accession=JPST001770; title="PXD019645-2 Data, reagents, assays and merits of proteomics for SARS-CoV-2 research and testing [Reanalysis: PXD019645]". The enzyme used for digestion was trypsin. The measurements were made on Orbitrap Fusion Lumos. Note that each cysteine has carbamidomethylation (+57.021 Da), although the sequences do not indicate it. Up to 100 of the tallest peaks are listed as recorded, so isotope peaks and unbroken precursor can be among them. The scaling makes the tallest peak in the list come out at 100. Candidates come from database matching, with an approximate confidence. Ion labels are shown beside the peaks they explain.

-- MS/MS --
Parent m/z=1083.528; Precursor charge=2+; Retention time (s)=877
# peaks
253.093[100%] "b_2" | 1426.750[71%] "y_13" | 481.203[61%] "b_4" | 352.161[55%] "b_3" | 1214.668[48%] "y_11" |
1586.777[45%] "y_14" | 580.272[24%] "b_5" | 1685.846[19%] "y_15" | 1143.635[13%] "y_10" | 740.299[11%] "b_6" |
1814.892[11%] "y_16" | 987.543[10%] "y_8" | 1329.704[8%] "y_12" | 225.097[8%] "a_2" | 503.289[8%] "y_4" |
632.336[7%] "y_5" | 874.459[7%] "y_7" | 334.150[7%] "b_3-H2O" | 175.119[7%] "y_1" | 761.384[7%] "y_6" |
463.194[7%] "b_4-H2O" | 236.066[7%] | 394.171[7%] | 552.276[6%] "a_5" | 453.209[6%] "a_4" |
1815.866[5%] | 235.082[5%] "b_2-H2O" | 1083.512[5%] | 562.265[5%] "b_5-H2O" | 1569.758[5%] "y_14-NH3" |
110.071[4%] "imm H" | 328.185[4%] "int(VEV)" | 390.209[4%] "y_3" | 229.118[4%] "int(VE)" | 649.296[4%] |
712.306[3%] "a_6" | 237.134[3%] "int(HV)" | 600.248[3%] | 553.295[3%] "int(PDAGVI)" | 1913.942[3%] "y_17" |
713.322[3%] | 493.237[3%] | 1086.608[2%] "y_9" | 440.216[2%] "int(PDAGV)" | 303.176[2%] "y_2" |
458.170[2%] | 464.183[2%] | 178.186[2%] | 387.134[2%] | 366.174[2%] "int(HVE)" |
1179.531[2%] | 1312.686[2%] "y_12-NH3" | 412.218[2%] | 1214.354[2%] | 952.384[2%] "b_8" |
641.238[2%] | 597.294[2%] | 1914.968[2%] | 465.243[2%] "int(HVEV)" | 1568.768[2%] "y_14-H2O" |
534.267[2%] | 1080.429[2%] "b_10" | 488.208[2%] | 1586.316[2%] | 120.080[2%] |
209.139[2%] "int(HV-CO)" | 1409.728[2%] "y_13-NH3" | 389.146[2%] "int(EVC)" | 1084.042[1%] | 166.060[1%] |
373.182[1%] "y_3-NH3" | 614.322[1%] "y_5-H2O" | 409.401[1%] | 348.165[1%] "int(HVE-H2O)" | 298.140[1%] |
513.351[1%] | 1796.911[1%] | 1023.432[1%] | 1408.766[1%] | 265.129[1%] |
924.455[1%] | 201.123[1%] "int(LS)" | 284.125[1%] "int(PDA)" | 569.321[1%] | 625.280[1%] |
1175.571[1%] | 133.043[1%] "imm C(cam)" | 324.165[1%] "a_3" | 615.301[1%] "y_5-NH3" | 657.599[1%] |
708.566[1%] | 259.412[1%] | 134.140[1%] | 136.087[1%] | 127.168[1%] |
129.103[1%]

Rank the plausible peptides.
1. DHVEVCPDAGVIIEELSQR [0.99]